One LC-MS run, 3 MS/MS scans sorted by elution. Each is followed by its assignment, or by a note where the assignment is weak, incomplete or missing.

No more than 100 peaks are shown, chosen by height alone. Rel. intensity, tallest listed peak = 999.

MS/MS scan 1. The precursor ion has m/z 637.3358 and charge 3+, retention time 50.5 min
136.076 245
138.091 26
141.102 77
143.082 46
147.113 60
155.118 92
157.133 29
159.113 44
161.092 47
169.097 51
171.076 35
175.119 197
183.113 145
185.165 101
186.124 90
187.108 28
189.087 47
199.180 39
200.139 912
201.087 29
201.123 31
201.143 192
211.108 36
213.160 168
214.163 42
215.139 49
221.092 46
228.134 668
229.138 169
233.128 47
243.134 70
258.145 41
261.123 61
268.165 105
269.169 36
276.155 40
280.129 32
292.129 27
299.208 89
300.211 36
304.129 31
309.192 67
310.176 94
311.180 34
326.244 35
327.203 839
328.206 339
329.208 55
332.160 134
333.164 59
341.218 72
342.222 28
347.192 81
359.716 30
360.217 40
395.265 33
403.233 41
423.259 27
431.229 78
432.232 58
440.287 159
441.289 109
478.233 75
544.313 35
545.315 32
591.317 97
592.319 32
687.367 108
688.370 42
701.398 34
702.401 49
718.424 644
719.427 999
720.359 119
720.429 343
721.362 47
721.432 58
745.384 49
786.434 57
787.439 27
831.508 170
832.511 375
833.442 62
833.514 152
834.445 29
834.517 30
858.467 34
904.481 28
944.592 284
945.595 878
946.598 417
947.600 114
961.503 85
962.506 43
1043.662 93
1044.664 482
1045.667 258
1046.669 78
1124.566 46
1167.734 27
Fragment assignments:
136.076	imm. Y
147.113	y1+
161.092	a2+
171.076	b2-H2O+
189.087	b2+
258.145	y2-H2O+
276.155	y2+
347.192	y3+
478.233	y4+
591.317	y5+
592.319	y5+ iso1
687.367	b6+
688.370	b6+ iso1
720.359	y6+
721.362	y6+ iso1
786.434	b7+
787.439	b7+ iso1
833.442	y7+
834.445	y7+ iso1
904.481	y8+
961.503	y9+
962.506	y9+ iso1
1124.566	y10+
First choice: STAEK(cam)IVYGALELMAEK (very weak, 35%); alternatively STAE(cam)KIVYGALELMAEK (very weak, 5%)
Positional isomers that this scan does not fully resolve.

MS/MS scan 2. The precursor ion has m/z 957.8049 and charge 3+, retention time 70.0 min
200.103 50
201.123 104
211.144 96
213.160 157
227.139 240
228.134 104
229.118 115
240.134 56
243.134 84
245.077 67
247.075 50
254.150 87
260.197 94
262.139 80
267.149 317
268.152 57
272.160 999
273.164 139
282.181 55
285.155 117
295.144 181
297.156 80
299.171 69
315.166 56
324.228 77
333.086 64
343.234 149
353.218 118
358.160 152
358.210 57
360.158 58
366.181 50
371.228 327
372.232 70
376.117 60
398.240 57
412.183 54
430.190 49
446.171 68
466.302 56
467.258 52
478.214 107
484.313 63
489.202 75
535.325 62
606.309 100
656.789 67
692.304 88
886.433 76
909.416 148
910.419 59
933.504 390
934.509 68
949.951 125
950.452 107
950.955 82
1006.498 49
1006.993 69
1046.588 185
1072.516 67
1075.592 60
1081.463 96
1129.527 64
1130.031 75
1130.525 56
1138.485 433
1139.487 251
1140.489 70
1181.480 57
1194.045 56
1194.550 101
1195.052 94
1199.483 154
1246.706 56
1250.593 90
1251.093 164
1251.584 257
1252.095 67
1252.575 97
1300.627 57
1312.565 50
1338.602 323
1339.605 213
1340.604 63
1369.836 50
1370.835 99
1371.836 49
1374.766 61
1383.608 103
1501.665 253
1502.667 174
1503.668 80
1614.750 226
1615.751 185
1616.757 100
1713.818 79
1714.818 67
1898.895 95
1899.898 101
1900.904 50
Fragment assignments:
201.123	internal-SI
213.160	internal-LV
228.134	internal-QV
243.134	internal-LE
245.077	internal-ED
247.075	internal-DM
254.150	b3-H2O+
262.139	y2+
272.160	b3+
273.164	b3+ iso1
285.155	internal-GQV
295.144	y5-NH3++
299.171	internal-IGQ
315.166	internal-SIGG
343.234	a4+
353.218	b4-H2O+
358.160	internal-LED
360.158	internal-DMI
371.228	b4+
372.232	b4+ iso1
376.117	internal-EDM
398.240	internal-IGQV
466.302	b5-H2O+
478.214	y4+
484.313	b5+
489.202	internal-LEDM
606.309	y5+
909.416	y8+
910.419	y8+ iso1
949.951	y18++
950.452	y18++ iso1
950.955	y18++ iso2
1006.498	y19++
1006.993	y19++ iso1
1081.463	y10+
1129.527	y21++
1130.031	y21++ iso1
1130.525	y21++ iso2
1138.485	y11+
1139.487	y11+ iso1
1140.489	y11+ iso2
1194.045	y22++
1194.550	y22++ iso1
1195.052	y22++ iso2
1250.593	y23++
1251.093	y23++ iso1
1251.584	y23++ iso2
1252.095	y23++ iso3
1338.602	y13+
1339.605	y13+ iso1
1340.604	y13+ iso2
1501.665	y14+
1502.667	y14+ iso1
1503.668	y14+ iso2
1614.750	y15+
1615.751	y15+ iso1
1616.757	y15+ iso2
1713.818	y16+
1714.818	y16+ iso1
1898.895	y18+
1899.898	y18+ iso1
1900.904	y18+ iso2
First choice: SALVLEDMIGQVLYSIGGDSSEKSEDK as its M+1 isotope (very strong, 99%)
Organism: Aliivibrio salmonicida

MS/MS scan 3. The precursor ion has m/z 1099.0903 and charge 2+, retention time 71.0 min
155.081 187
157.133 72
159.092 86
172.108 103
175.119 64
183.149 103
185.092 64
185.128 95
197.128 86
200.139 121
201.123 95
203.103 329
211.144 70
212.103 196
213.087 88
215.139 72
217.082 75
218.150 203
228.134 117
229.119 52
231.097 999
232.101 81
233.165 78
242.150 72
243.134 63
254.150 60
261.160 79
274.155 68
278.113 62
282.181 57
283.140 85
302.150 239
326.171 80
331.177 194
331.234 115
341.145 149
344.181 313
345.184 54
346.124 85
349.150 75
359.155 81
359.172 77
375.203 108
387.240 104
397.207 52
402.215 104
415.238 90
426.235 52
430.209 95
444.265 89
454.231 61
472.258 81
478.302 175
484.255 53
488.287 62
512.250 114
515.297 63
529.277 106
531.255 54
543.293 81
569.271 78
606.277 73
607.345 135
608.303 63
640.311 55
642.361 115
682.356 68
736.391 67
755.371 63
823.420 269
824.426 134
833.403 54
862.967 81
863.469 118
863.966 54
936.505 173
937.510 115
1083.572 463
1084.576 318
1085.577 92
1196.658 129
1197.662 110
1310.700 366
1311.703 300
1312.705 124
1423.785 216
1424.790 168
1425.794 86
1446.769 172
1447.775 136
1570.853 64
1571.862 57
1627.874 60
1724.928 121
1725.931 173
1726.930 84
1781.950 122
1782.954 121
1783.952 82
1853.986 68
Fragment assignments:
155.081	internal-GP
157.133	internal-IA-CO
185.128	internal-IA
200.139	y2-H2O+
201.123	y2-NH3+
203.103	a2+
212.103	internal-GPG
213.087	b2-H2O+
215.139	internal-EI-CO
217.082	internal-SE
218.150	y2+
228.134	internal-IN
231.097	b2+
232.101	b2+ iso1
233.165	internal-FI-CO
242.150	internal-IAG
243.134	internal-EI
261.160	internal-FI
283.140	internal-AGPG
302.150	internal-PGF
326.171	b3-H2O+
331.234	y3+
344.181	b3+
345.184	b3+ iso1
346.124	internal-SEE
359.172	internal-GPGF
375.203	internal-FIN
397.207	b4-H2O+
454.231	b5-H2O+
478.302	y4+
488.287	internal-FINI
529.277	internal-PGFIN
607.345	y5+
608.303	b7-H2O+
642.361	internal-PGFINI
736.391	y6+
755.371	b8-H2O+
823.420	y7+
824.426	y7+ iso1
862.967	y15++
863.469	y15++ iso1
863.966	y15++ iso2
936.505	y8+
937.510	y8+ iso1
1083.572	y9+
1084.576	y9+ iso1
1085.577	y9+ iso2
1196.658	y10+
1197.662	y10+ iso1
1310.700	y11+
1311.703	y11+ iso1
1312.705	y11+ iso2
1423.785	y12+
1424.790	y12+ iso1
1425.794	y12+ iso2
1570.853	y13+
1571.862	y13+ iso1
1627.874	y14+
1724.928	y15+
1725.931	y15+ iso1
1726.930	y15+ iso2
1781.950	y16+
1782.954	y16+ iso1
1783.952	y16+ iso2
First choice: TEIAGPGFINIFLSEEFLAK as its M+1 isotope (very strong, 99%)
Organism: Aliivibrio salmonicida

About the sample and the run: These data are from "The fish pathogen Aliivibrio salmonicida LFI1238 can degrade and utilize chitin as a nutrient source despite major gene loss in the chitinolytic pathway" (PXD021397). In terms of species, the sample is from Aliivibrio salmonicida LFI1238. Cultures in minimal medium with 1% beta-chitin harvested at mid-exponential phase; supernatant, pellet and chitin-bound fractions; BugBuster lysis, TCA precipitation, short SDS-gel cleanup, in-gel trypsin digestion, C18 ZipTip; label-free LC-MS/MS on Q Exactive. Experimental condition: strain: LFI1238; medium: minimal medium with 1% beta-chitin as sole carbon source; time: mid-exponential phase. Cleavage enzyme: trypsin. Note that the data were acquired on Q Exactive with HCD fragmentation.